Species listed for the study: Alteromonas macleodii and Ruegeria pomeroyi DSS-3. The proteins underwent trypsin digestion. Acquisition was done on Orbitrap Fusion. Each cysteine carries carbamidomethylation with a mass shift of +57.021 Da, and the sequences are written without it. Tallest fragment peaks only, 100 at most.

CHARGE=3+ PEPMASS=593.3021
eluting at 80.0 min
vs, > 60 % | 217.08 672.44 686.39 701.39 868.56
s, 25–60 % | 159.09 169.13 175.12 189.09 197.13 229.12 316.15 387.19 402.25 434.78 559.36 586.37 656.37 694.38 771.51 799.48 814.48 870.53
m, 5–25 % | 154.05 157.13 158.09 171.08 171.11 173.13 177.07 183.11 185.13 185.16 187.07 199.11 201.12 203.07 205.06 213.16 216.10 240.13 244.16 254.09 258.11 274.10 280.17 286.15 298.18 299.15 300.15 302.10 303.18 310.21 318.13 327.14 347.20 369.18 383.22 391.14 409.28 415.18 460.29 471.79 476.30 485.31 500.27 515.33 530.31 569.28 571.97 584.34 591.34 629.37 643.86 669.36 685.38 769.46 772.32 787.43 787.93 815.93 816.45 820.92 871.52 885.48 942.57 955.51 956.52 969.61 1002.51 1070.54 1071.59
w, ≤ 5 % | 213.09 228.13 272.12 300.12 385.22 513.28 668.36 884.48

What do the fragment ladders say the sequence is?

Precursor m/z 593.3021, charge 3+, neutral mass 1776.884 Da.

y ladder, starting at 19.018 for water plus a proton, read from the C-terminus:
y1 175.12: +156.10 = R
y2 303.18: +128.06 = Q
y3 402.25: +99.07 = V
y4 515.33: +113.08 = L/I
y5 586.37: +71.04 = A
y6 701.39: +115.02 = D
y7 814.48: +113.09 = L/I
y8 942.57: +128.09 = K
From the final y ion to the whole peptide (MH+): 835.32 = a stretch that the mass alone does not identify

Reading the b ions from the N-terminus, with a proton (1.007) as the start:
b2 205.06: +204.05 = maybe G + M(+15.99); order not shown
b3 391.14: +186.08 = W

Joining the ladders at b 391.14 and y 942.57: 445.19 = a stretch that the mass alone does not identify

Partial sequence: <204.05>W<445.19>KLDALVQR. Leu and Ile weigh the same, so both are written L.

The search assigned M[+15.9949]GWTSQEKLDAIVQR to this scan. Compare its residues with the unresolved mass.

M[+15.9949]G weighs 204.057, for the gap of 204.05.
TSQE weighs 445.181, for the gap of 445.19.
The peptide's calculated mass is 1776.883 Da.

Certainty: confident
Annotated peaks: y1-NH3 158.09, immonium W 159.09, y1 175.12, a2 177.07, b2 205.06, y2-NH3 286.15, internal LDA 300.15, y2 303.18, b3-CH4SO 327.14, y3-NH3 385.22, b3 391.14, y3 402.25, y8^2 471.79, y4 515.33, p-CH4SO^3 571.97, y5 586.37, y10-H2O^2 591.34, y11^2 643.86, y12-H2O^2 685.38, y12^2 694.38, y6 701.39, b7-CH4SO 772.32, y7 814.48, y14^2 815.93, y8 942.57
Probable co-eluting peptide: SETPVIVLTAR [z=2] - b2 217.08, b3 318.13, y3 347.20, b4 415.18, y4 460.29, y5 559.36, y6 672.44, y7 771.51, y8 868.56, y9 969.61